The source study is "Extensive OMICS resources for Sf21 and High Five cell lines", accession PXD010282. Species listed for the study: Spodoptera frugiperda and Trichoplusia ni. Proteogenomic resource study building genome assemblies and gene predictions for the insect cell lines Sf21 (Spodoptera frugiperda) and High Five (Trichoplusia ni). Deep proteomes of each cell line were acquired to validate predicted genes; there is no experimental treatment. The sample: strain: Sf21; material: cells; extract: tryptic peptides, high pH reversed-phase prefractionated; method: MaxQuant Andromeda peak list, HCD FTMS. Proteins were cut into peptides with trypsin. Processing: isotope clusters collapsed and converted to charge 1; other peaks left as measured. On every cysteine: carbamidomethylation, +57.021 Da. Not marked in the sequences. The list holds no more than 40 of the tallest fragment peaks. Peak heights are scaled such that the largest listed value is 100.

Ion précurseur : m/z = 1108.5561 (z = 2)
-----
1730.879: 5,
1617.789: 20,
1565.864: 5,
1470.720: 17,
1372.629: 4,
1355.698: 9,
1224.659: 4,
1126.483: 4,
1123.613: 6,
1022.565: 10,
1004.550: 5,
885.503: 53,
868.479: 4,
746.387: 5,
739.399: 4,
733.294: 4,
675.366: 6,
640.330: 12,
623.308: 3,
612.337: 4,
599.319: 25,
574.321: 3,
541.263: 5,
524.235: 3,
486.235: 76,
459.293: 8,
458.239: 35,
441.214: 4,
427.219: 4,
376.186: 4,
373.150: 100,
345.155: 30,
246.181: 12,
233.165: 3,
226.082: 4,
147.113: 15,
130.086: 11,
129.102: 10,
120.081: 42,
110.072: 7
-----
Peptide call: (pyro)-QNFLLFDMTTHPLTDNVVK [confident]
Calculated monoisotopic mass: 2215.0983 Da
Intensity explained: 93%
Backbone bonds with an ion: 15 of 18
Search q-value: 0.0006
Measured neutral mass: 2215.098 Da
Stretches of unproven order: Q1-N2, P12-L13, N16-V17
Peak assignments: {"Imm-H": 110.072, "Imm-F": 120.081, "y1-H2O": 129.102, "y1-NH3": 130.086, "y1": 147.113, "b2": 226.082, "y2": 246.181, "a3": 345.155, "b3": 373.150, "int LFD": 376.186, "int PLTD": 427.219, "a4": 458.239, "y4": 459.293, "b4": 486.235, "int PLTDN": 541.263, "y5": 574.321, "b5": 599.319, "int PLTDNV": 640.330, "y6": 675.366, "b6": 746.387, "y8-NH3": 868.479, "y8": 885.503, "y9-H2O": 1004.550, "y9": 1022.565, "y10": 1123.613, "y11": 1224.659, "y12": 1355.698, "y13": 1470.720, "y14": 1617.789, "y15": 1730.879}